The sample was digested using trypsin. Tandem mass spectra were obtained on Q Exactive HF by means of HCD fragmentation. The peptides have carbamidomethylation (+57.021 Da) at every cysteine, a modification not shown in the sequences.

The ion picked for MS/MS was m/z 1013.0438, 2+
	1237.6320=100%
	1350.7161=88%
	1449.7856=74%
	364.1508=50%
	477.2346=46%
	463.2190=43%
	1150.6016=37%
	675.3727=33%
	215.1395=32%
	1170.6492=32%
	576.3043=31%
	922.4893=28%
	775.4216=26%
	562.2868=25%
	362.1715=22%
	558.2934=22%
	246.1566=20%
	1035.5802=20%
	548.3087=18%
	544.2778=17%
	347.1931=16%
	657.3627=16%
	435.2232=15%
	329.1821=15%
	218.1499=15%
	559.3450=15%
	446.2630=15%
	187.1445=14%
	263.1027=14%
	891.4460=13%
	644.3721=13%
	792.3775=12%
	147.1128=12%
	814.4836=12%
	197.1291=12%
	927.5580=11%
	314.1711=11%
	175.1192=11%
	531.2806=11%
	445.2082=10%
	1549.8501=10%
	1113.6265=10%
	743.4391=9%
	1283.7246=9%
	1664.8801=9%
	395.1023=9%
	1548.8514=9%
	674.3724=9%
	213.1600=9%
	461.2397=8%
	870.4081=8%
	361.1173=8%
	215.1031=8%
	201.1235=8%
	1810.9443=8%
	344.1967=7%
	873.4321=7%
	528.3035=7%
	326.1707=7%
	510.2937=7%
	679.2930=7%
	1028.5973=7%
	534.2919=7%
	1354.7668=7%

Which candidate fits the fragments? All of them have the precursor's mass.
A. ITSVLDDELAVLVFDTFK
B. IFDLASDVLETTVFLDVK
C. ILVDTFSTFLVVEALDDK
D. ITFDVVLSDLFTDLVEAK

Best fit: D

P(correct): 99%
Interpreted peaks:
147.1128	y1
187.1445	a2
197.1291	b2-H2O
201.1235	y2-NH3
213.1600	int VL
215.1031	int DV
215.1395	b2
218.1499	y2
263.1027	int FD
314.1711	int DVV
329.1821	y3-H2O
344.1967	b3-H2O
347.1931	y3
362.1715	int FDV
364.1508	int TFD
446.2630	y4
461.2397	int FDVV
463.2190	int TFDV
477.2346	b4
548.3087	a5
558.2934	b5-H2O
559.3450	y5
576.3043	b5
657.3627	b6-H2O
674.3724	y6
675.3727	b6
775.4216	y7
922.4893	y8
1035.5802	y9
1150.6016	y10
1237.6320	y11
1350.7161	y12
1449.7856	y13
1548.8514	y14
1549.8501	y14 M+1
1810.9443	y16